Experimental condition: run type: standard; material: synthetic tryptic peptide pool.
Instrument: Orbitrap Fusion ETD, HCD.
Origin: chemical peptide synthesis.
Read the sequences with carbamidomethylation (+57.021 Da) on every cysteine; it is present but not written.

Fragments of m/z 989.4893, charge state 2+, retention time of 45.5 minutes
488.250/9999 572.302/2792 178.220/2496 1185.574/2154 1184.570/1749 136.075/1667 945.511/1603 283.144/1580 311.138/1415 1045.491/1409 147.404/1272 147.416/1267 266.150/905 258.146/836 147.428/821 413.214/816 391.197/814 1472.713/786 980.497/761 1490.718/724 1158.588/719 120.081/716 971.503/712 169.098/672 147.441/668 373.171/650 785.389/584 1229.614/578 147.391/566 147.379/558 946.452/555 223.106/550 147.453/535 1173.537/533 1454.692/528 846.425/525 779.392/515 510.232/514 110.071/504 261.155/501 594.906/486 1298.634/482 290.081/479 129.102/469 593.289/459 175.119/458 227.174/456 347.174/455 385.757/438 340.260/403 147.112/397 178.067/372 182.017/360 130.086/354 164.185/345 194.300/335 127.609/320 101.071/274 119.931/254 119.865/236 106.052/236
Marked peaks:
101.071: Q immonium
110.071: H immonium
120.081: F immonium
136.075: Y immonium
169.098: int(PA)
223.106: y2
266.150: int(PPA)
283.144: a2
311.138: b2
347.174: int(FAQ)
391.197: y4
413.214: int(PPAF)
488.250: y5
510.232: b4
779.392: b7
785.389: b15-H2O++
1045.491: b9
1158.588: b10
1229.614: b11
1298.634: b12-H2O
1472.713: b14-H2O
1490.718: b14
ID: YFAQVGLEHLASSSPPAFG, probability 99%
Molecular formula: C92H132N22O27
Theoretical neutral mass: 1976.9632 Da
Intensity explained: 48%
Backbone bonds with an ion: 9 of 18
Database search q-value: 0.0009
Termini: one end was not made by the enzyme
Order taken from the database: Y1-F2, A3-Q4, V5-L7, E8-H9, P16-A17, F18-G19